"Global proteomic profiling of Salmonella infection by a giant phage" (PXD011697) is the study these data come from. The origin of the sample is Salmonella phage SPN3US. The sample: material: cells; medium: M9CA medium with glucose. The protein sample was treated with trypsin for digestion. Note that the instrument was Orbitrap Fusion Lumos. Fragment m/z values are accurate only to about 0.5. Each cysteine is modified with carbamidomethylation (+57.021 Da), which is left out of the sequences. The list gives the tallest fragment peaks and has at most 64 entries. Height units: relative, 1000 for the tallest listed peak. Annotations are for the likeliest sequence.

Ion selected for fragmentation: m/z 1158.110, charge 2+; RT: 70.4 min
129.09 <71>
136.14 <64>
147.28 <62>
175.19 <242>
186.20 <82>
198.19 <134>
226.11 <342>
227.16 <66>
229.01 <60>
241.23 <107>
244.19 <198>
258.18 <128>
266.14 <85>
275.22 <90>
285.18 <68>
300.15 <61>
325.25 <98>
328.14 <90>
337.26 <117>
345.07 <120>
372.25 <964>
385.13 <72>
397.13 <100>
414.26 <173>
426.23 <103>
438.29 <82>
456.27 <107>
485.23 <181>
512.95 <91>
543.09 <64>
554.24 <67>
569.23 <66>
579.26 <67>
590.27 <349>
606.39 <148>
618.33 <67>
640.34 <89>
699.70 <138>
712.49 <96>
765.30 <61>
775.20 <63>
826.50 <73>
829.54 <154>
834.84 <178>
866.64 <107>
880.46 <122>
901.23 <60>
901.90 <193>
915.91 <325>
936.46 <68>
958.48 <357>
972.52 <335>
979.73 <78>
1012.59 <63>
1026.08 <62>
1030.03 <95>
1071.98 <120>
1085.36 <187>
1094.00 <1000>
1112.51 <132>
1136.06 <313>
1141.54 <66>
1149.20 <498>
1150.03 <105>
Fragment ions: 147.28 y1, 275.22 y2, 372.25 y3, 485.23 y4, 829.54 y7, 1030.03 y20²⁺, 258.18 b2, 414.26 b3, 640.34 b5, 606.39 b12²⁺, 880.46 b17²⁺, 915.91 b18²⁺, 972.52 b19²⁺, 129.09 y1-H2O, 241.23 b2-NH3, 397.13 b3-NH3, 1149.20 parent-H2O²⁺
Possible identities:
1) TRRPEVMGGLGGFGALCALPQK, probability 0.90
Mods: only the fixed ones; Share of listed intensity explained: 36%; Cleavages seen: 10 of 21; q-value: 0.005; Precursor neutral mass: 2314.205 Da; Order taken from the database: T1-R2, P4-E5, V6-G12, F13-A15, L16-C17